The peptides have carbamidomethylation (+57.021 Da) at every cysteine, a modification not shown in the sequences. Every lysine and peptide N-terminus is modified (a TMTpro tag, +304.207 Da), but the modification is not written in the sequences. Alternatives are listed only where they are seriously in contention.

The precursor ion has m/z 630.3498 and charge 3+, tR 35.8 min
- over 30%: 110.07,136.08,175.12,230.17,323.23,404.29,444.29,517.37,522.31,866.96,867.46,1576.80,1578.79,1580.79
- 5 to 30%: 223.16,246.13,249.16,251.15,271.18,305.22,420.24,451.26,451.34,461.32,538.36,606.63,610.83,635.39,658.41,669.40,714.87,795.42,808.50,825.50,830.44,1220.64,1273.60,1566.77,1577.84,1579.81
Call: RPPWSYEMSK
Reliability: highly likely, 90%
Next best: -
Calculated monoisotopic mass: 1888.0162 Da | Bonds covered: 3 of 9 | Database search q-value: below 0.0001 | From protein: Guanine nucleotide-binding protein-like 1 (Gnl1, P36916) | Position in protein: 132-141 | Protein's organism: Mus musculus | Stretches of unproven order: P2-E7, S9-K10
Ions assigned: y2 538.36; y3 669.40; y9²⁺ 714.87; b1 461.32; b7 1220.64; b7²⁺ 610.83; b2-NH3²⁺ 271.18; immonium Y 136.08; tag ion 305.22

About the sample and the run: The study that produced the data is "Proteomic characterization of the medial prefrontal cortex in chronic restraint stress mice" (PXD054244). Taxonomy: Mus musculus. Sample details: material: medial prefrontal cortex. Digestion of the proteins employed trypsin. Acquisition was done on Orbitrap Fusion Lumos.